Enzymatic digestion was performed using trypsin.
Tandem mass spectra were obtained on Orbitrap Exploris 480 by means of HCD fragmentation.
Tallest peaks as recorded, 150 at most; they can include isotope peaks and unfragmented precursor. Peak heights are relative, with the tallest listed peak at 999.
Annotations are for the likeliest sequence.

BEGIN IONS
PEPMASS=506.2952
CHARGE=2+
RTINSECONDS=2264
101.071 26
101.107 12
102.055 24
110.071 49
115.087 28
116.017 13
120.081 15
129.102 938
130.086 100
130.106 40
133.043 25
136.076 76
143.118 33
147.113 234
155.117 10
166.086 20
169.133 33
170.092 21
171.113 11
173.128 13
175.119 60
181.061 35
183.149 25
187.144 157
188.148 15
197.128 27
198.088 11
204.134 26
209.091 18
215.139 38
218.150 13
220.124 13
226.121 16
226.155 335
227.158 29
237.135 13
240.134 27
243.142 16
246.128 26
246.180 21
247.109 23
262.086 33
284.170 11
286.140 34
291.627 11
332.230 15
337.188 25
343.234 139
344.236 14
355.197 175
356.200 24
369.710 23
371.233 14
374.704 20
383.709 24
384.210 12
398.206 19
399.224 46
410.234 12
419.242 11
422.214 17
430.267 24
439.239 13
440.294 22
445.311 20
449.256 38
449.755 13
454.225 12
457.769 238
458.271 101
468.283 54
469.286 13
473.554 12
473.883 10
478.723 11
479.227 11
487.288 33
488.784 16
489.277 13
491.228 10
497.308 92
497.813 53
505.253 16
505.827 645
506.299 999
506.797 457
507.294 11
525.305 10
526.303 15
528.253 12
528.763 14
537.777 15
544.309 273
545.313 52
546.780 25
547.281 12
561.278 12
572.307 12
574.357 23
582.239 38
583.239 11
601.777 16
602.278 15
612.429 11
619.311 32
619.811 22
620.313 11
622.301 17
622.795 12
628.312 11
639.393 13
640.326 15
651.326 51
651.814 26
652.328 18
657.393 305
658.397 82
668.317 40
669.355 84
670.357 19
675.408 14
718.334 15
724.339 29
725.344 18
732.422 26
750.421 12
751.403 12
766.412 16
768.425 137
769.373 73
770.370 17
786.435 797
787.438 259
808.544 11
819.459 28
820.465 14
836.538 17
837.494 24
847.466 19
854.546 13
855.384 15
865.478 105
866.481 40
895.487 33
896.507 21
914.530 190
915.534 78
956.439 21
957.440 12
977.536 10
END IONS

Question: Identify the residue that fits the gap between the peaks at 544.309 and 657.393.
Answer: The peaks are 113.084 apart, matching leucine or isoleucine (L/I) with residue mass 113.084.

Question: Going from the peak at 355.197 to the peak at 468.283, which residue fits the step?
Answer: A residue mass of 113.084, that of leucine or isoleucine (L/I), matches the observed gap of 113.086.

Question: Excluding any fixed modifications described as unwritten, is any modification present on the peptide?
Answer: No modification to report.

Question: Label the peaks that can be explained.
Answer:
- immonium K, 101.107
- immonium E, 102.055
- y1-H2O, 129.102
- y1-NH3, 130.086
- y1-H2O iso1, 130.106
- IG-CO internal, 143.118
- y1, 147.113
- PV-CO internal, 169.133
- IG internal, 171.113
- PV internal, 197.128
- b2, 226.155
- b2 iso1, 227.158
- y2, 246.180
- b3-H2O, 337.188
- y3, 343.234
- y3 iso1, 344.236
- b3, 355.197
- b3 iso1, 356.200
- b8-H2O^2+, 374.704
- b8^2+, 383.709
- b8^2+ iso1, 384.210
- y4, 430.267
- y9-NH3^2+, 449.256
- y9-NH3^2+ iso1, 449.755
- y9^2+, 457.769
- y9^2+ iso1, 458.271
- b4, 468.283
- b4 iso1, 469.286
- y5, 487.288
- a5, 497.308
- precursor^2+, 506.299
- precursor^2+ iso1, 506.797
- precursor^2+ iso2, 507.294
- b5, 525.305
- y6-H2O, 526.303
- y6, 544.309
- y6 iso1, 545.313
- y7, 657.393
- y7 iso1, 658.397
- b7, 669.355
- b7 iso1, 670.357
- b8, 766.412
- y8-H2O, 768.425
- y8, 786.435
- y8 iso1, 787.438
- b9-H2O, 847.466
- b9, 865.478
- b9 iso1, 866.481
- y9, 914.530
- y9 iso1, 915.534

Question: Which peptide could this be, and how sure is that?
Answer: PKEIGGSPVK
Estimated confidence: 99%

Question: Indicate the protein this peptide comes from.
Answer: Phospho-sugar mutase (DWX27_08045, A0AAQ0LQ34, Bacteroides intestinalis), residues 485 to 494; it is shared, with other genes numbering 6.

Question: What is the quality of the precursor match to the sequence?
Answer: Since the calculated m/z is 506.2953, the error works out to -0.2 ppm.

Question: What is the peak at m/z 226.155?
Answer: Ion: b2. m/z: 226.155. Corresponds to the first 2 residues (PK), charge 1+.